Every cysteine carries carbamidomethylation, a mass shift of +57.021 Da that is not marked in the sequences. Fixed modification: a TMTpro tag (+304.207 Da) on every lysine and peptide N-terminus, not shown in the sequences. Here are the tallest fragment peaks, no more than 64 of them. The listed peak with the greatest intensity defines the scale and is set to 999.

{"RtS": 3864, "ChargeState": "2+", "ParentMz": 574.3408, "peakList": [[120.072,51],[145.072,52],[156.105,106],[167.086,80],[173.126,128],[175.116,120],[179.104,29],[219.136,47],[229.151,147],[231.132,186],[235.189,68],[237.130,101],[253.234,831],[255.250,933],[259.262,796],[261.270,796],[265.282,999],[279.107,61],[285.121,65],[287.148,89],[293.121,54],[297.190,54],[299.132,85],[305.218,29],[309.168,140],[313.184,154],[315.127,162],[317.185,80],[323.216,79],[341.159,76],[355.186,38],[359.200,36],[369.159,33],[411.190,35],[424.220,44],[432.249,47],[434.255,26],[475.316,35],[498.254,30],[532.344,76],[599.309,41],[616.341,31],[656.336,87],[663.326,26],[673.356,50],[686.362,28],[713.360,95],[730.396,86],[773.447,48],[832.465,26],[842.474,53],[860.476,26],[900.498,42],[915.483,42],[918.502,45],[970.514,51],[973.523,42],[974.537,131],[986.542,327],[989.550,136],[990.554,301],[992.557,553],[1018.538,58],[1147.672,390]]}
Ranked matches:
#1 LGGPSGSLR | fairly confident
PTMs: only the fixed ones
Calculated monoisotopic mass: 1146.6682 Da
Mass error: -1.0 ppm
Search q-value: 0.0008
Explained peaks: 1147.672 [prec], 175.116 [y1], 713.360 [y8-NH3], 656.336 [y7-NH3], 730.396 [y8], 532.344 [b3], 842.474 [b7-H2O], 673.356 [y7], 773.447 [b6], 432.249 [y4], 599.309 [y6-NH3], 475.316 [b2], 616.341 [y6], 860.476 [b7]

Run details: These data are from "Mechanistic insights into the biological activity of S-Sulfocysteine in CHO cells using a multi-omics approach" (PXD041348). Source organism: Cricetulus griseus. Sample details: run type: fraction series; strain: CHO-K1 GS; material: cells; extract: tryptic peptides, high pH reversed-phase fraction; fraction: fraction 3. Protease: trypsin. Instrument | timsTOF Pro.